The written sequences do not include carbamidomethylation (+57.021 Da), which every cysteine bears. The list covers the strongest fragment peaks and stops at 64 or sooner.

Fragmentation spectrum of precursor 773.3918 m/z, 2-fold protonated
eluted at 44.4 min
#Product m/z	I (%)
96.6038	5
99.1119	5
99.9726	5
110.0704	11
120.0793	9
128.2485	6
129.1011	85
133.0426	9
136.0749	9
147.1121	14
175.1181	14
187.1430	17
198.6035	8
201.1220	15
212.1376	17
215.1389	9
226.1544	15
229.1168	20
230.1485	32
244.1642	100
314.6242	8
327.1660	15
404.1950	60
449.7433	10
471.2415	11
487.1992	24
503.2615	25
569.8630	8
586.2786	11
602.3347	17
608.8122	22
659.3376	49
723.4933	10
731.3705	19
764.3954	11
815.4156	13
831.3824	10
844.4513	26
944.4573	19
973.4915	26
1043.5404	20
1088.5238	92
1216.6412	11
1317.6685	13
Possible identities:
#1 LDTKDELEVVCPK	very high
PTMs: only the fixed ones
Molecular formula: C66H112N16O24S
Error: -4.2 ppm
Explained intensity: 79%
Cleavages seen: 11 of 12
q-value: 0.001
Source protein: Hydrogenase maturation factor HypA (hypA, Q6M0H0)
Protein's organism: Methanococcus maripaludis
Observed mass: 1544.769 Da
Order taken from the database: L1-D2
Assignments: y1-H2O (129.1011), Imm-C(cam) (133.0426), y1 (147.1121), a2 (201.1220), int. TK-H2O (212.1376), y2-H2O (226.1544), b2 (229.1168), int. TK (230.1485), y2 (244.1642), y3 (404.1950), int. ELEV (471.2415), int. DELE (487.1992), y4 (503.2615), y5 (602.3347), y10++ (608.8122), y11++ (659.3376), y6 (731.3705), p-H2O++ (764.3954), b7 (815.4156), y7 (844.4513), b8 (944.4573), y8 (973.4915), y9 (1088.5238), y11 (1317.6685)

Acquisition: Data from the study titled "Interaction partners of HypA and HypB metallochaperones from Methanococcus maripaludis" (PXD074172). The sample was taken from Methanococcus maripaludis. Conditions of this sample: material: Strep-Tactin affinity-purified protein complexes. Peptides were produced with trypsin as the protease. Instrument: Orbitrap Fusion Lumos.